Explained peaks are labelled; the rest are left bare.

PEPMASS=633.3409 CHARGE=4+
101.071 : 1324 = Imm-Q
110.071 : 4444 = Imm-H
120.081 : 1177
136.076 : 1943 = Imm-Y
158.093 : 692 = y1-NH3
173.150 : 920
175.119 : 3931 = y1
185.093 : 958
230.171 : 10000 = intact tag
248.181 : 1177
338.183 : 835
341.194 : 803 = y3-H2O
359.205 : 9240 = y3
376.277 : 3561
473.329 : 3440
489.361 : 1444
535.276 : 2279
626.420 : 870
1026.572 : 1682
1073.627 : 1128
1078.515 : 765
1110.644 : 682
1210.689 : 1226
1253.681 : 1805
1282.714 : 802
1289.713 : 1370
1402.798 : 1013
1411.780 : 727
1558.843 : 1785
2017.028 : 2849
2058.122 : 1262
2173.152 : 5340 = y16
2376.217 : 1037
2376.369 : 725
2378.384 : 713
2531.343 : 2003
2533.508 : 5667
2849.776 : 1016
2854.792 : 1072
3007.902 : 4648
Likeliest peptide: [TMT6plex]-QIHK[TMT6plex]LNRDDDSDLYSPR
Probability correct: 0.60
Other candidates: something unlisted [0.40]
Neutral mass: 2529.334 Da

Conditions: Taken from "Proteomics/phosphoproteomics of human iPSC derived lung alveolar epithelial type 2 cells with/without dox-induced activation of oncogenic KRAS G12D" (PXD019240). Organism of origin: Homo sapiens. The sample: strain: iPSC line with NKX2-1 GFP and SFTPC tdTomato reporters; material: iPSC-derived alveolar epithelial type 2 cells; genotype: doxycycline-inducible KRAS G12D in AAVS1; extract: whole proteome; tmt mix: doxycycline vs vehicle. Digestion protease: trypsin. Instrument | Q Exactive HF-X. The peak lists were processed by MaxQuant, which moves fragments of known charge to their 1+ m/z.